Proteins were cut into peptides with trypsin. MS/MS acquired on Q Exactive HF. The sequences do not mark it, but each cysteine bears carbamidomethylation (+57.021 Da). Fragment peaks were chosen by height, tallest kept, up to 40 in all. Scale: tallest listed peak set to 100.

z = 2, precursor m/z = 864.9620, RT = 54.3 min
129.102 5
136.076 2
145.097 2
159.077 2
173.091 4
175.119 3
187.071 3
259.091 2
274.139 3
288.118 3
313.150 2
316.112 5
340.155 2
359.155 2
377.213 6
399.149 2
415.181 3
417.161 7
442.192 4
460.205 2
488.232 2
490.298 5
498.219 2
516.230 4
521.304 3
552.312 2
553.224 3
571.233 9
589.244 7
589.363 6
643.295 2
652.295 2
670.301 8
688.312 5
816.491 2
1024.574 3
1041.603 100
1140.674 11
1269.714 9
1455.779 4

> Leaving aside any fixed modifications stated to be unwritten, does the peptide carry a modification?
Nope.

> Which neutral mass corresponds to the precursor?
1727.909 Da, obtained as 2 × (m/z − 1.00728).

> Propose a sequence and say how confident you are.
TATGEEVPQNIVITTR [99%]

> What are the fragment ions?
1041.603: y9 | 1140.674: y10 | 1269.714: y11 | 571.233: b6-H2O | 670.301: b7-H2O | 417.161: internal-TGEE | 589.244: b6 | 589.363: y5 | 377.213: y3 | 490.298: y4 | 688.312: b7 | 316.112: internal-GEE | 442.192: b5-H2O | 173.091: b2 | 1455.779: y13 | 288.118: internal-TGE | 521.304: y9++ | 175.119: y1 | 415.181: internal-GEEV | 187.071: internal-GE | 1024.574: y9-NH3 | 274.139: b3 | 159.077: internal-TG | 460.205: b5 | 313.150: b4-H2O | 145.097: a2 | 552.312: internal-PQNIV | 816.491: y7 | 259.091: internal-EE | 359.155: internal-ATGE

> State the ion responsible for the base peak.
That's y9 at m/z 1041.603, in other words the last 9 residues (PQNIVITTR), charge 1+.

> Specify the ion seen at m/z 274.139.
m/z 274.139 is assigned as b3, that is, the first 3 residues (TAT), charge 1+.

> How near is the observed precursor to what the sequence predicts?
The calculated m/z comes out at 864.9600, for an error of +2.4 ppm.

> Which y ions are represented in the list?
y1, y3, y4, y5, y7, y9, y10, y11 and y13.